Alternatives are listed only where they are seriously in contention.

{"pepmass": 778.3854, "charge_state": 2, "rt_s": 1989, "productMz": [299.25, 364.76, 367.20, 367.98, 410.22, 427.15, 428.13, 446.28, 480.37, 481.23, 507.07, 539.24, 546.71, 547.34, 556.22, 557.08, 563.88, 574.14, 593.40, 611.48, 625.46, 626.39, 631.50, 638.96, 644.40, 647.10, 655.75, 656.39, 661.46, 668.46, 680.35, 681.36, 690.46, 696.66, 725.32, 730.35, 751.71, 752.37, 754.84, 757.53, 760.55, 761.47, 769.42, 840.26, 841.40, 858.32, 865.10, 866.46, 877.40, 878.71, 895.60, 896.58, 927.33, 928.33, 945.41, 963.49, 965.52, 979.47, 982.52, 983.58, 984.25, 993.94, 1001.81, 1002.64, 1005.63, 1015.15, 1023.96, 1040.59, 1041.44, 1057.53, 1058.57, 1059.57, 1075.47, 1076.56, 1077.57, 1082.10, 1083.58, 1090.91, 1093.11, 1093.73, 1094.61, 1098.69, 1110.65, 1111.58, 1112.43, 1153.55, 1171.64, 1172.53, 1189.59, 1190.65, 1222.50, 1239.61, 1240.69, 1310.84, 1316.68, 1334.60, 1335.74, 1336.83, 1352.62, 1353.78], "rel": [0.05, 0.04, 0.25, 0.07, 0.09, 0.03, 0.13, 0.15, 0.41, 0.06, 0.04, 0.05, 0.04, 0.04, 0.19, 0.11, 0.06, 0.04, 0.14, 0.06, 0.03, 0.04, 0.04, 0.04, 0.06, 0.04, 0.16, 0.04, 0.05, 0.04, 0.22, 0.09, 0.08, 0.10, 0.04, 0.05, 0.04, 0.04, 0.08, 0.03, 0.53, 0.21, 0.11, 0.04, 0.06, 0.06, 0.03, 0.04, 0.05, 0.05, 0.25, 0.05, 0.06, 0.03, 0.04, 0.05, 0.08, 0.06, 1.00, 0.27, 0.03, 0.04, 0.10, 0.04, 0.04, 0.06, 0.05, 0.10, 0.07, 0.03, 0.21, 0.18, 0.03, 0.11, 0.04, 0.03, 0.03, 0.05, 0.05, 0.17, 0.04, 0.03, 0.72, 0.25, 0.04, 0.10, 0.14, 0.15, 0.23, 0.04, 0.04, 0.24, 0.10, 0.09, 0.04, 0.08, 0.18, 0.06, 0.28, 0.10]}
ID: TGSAEQSNTSILYGK (confidence 99%)
Modified residues: none
Chemical formula: C65H106N18O26
Calculated mass: 1554.7526 Da
Matched intensity: 59%
Bond coverage: 9 of 14
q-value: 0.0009
From protein: Maltokinase (GRAN_0517, A0A4Q0T1Z5)
Position in protein: 838-852
Marked peaks:
b4-H2O+	299.25
y3+	367.20
b5-H2O+	428.13
b5+	446.28
y4+	480.37
y4+ iso1	481.23
b6-H2O+	556.22
y5+	593.40
y6+	680.35
y6+ iso1	681.36
precursor-H2O++	769.42
b9-H2O+	858.32
y8+	895.60
y8+ iso1	896.58
b10-H2O+	945.41
b10+	963.49
y9-NH3+	965.52
y9+	982.52
y9+ iso1	983.58
b11-H2O+	1058.57
b11-H2O+ iso1	1059.57
b11+	1076.56
b11+ iso1	1077.57
y10+	1110.65
y10+ iso1	1111.58
b12-H2O+	1171.64
b12-NH3+	1172.53
b12+	1189.59
b12+ iso1	1190.65
y11+	1239.61
y11+ iso1	1240.69
b13-H2O+	1334.60
b13+	1352.62
b13+ iso1	1353.78

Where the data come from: Sample from Granulicella sp. Conditions of this sample: strain: WH15; genome: CP042596; material: cells (cytosolic protein extract); time: day 4 of growth; medium: PSYL5 medium. Protease for the digest: trypsin. Data were collected with CID fragmentation on LTQ Orbitrap Velos. Fragment masses are of low resolution, good to about 0.5 m/z.